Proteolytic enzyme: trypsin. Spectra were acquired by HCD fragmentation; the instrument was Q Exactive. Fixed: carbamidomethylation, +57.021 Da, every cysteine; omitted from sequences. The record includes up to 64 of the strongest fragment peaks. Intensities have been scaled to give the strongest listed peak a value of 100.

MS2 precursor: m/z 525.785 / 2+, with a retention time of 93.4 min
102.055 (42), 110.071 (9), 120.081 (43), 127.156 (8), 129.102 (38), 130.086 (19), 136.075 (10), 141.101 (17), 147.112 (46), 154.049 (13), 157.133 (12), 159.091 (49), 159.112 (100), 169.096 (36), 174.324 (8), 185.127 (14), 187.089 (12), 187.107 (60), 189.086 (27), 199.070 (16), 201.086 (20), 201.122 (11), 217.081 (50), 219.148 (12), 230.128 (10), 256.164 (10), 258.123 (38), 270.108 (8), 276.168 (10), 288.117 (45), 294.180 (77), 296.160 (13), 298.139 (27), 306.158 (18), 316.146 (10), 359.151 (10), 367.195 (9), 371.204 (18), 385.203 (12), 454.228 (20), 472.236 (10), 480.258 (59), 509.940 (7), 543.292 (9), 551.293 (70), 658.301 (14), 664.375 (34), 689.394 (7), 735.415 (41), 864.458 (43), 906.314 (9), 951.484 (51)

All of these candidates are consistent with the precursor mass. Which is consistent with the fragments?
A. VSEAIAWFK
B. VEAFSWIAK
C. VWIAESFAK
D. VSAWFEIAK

A. How many b and y ions does each candidate match? 10 for A, 2 for B, 2 for C and 4 for D.

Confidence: confident
Peak labels: 159.112 is a2, 294.180 is y2, 551.293 is y4, 187.107 is b2, 480.258 is y3, 951.484 is y8, 217.081 is int. SE, 159.091 is immonium W, 147.112 is y1, 288.117 is int. SEA, 864.458 is y7, 120.081 is immonium F, 102.055 is immonium E, 735.415 is y6, 129.102 is y1-H2O, 258.123 is int. AW, 169.096 is b2-H2O, 664.375 is y5, 298.139 is b3-H2O, 189.086 is int. SE-CO, 201.086 is int. EA, 130.086 is y1-NH3, 371.204 is int. IAW, 199.070 is int. SE-H2O, 185.127 is int. AI, 157.133 is int. AI-CO, 385.203 is int. EAIA, 276.168 is y2-H2O, 316.146 is b3, 230.128 is int. AW-CO, 256.164 is int. AIA, 270.108 is int. SEA-H2O